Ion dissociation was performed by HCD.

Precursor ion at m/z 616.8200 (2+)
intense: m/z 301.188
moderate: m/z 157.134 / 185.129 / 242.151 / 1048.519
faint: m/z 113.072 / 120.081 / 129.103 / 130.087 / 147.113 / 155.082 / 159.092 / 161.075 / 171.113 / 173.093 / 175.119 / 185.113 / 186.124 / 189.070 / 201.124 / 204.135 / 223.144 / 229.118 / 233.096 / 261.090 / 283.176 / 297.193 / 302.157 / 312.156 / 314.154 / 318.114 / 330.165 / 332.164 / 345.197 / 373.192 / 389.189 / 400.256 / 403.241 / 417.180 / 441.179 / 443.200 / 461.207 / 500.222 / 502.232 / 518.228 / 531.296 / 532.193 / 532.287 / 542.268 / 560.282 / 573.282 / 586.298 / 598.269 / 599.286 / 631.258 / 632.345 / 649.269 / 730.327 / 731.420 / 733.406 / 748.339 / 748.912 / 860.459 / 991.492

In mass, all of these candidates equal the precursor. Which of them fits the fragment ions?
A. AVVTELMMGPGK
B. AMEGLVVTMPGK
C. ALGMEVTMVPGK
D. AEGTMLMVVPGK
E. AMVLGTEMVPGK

C, i.e. ALGMEVTMVPGK. Matched b and y ions stand at 4 for A, 6 for B, 14 for C, 4 for D and 6 for E.

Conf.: 90%
Peak annotations:
  301.188 y3
  157.134 a2
  242.151 b3
  185.129 b2
  1048.519 y10
  860.459 y8
  204.135 y2
  632.345 y6
  400.256 y4
  731.420 y7
  318.114 int(GME)
  147.113 y1
  129.103 y1-H2O
  189.070 int(GM)
  161.075 int(GM-CO)
  991.492 y9
  233.096 int(TM)
  261.090 int(ME)
  283.176 y3-H2O
  201.124 int(VT)
  461.207 int(MEVT)
  417.180 int(GMEV)
  332.164 int(VTM)
  531.296 y5
  312.156 int(EVT-H2O)
  502.232 b5
  314.154 int(VTM-H2O)
  130.087 y1-NH3
  229.118 int(EV)
  186.124 y2-H2O
  345.197 a4
  302.157 int(LGM)
  171.113 int(LG)
  155.082 int(PG)
  330.165 int(EVT)
  373.192 b4